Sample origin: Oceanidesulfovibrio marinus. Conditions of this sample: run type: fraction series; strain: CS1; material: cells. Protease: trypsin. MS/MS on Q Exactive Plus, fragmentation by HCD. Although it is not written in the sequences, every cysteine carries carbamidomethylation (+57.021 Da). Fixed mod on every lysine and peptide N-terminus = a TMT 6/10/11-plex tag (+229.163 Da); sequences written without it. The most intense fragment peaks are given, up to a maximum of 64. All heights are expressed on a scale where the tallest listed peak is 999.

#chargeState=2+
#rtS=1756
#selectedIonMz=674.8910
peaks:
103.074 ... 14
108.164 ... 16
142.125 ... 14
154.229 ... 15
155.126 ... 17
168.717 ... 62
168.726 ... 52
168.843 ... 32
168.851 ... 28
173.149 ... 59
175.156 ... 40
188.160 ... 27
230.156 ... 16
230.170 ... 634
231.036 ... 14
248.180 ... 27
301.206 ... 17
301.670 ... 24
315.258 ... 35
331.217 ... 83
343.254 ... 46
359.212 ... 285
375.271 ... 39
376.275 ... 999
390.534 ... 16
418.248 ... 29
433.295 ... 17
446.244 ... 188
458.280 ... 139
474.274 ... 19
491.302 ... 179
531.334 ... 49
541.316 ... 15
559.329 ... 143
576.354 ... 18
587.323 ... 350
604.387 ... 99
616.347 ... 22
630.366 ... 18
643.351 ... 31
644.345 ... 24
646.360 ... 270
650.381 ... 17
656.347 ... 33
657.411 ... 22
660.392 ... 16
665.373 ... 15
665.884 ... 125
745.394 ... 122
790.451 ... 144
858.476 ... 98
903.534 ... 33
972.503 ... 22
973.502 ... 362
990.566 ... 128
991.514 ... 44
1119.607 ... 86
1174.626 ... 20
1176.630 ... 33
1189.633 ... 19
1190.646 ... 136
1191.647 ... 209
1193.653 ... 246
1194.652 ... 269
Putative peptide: ESIDALDK
How sure: 0.99
Elemental formula: C53[13C]8H103N11[15N]2O20
Calculated mass: 1347.7651 Da
Order not fixed by the main ion series: D4-A5
Peak annotations: 230.170 = tag ion, 331.217 = a1, 359.212 = b1, 376.275 = y1, 418.248 = a2, 446.244 = b2, 474.274 = y2-NH3, 491.302 = y2, 531.334 = a3, 541.316 = b3-H2O, 559.329 = b3, 604.387 = y3, 656.347 = b4-H2O, 657.411 = y4-H2O, 665.884 = p-H2O 2+, 745.394 = b5, 790.451 = y5, 858.476 = b6, 903.534 = y6, 973.502 = b7, 990.566 = y7